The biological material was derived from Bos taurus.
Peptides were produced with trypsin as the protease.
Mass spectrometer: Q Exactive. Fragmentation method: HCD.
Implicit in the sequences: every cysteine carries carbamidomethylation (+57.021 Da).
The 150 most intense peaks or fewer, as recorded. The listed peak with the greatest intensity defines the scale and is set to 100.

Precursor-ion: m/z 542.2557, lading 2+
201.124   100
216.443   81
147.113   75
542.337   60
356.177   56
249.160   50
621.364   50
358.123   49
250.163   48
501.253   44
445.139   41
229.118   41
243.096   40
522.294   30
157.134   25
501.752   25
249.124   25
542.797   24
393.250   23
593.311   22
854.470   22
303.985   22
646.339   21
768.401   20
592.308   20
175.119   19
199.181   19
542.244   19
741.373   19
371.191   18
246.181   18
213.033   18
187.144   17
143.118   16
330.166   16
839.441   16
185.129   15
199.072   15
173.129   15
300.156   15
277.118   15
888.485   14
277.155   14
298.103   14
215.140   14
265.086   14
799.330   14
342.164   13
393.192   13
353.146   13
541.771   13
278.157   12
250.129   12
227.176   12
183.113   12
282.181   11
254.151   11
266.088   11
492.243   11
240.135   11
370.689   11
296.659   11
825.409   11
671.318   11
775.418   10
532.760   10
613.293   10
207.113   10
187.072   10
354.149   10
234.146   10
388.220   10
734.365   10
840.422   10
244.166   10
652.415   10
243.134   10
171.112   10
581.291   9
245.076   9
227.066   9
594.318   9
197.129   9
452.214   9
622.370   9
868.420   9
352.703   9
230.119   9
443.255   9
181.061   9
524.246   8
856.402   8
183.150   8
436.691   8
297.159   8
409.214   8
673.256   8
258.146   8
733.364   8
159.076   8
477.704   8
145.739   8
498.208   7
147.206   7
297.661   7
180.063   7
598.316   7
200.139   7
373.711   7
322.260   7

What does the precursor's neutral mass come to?
1082.497 Da; that is (m/z − 1.00728) times 2.

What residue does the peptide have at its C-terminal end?
That is lysine (K).

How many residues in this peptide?
9 residues in total.

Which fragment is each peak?
y1	147.113
b2-18	227.066
b2	245.076
y2	246.181
b3-18	298.103
y3	393.250
b4-18	445.139
y4	522.294
y5	621.364
y5 M+1	622.370
b6-18	673.256
y6	768.401
y7	839.441

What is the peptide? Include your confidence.
1) EDAM(ox)VEFVK - 99%